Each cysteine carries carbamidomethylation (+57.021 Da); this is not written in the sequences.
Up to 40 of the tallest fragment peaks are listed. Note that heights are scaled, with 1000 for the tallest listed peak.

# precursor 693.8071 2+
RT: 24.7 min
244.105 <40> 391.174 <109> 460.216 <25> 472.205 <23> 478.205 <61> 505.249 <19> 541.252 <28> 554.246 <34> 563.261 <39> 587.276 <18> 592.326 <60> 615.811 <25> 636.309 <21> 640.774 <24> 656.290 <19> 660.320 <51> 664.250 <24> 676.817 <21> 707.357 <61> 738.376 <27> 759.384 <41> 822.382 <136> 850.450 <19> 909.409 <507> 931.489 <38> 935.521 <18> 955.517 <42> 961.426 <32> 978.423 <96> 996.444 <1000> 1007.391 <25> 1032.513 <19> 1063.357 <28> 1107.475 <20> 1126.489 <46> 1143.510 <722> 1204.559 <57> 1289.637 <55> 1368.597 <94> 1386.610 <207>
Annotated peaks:
592.326: y6
707.357: y7
822.382: y8
909.409: y9
996.444: y10
1143.510: y11
244.105: b2
391.174: b3
478.205: b4
978.423: y10-H2O
1126.489: y11-NH3
656.290: y12-H2O 2+
1386.610: prec
Proposed peptide: GWFSSDDSTTGVK (confidence 99%)
Explained intensity: 78% | Bonds covered: 6 of 12 | Precursor neutral mass: 1385.600 Da

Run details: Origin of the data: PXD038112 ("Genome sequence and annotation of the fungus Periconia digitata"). organism=Periconia digitata. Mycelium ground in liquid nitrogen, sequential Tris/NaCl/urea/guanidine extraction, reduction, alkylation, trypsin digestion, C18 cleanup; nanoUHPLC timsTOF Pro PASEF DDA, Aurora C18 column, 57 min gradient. Conditions of this sample: strain: Y3 (CNCM I-4278); material: mycelium. The peptides result from digestion with trypsin. Spectra were acquired on timsTOF Pro.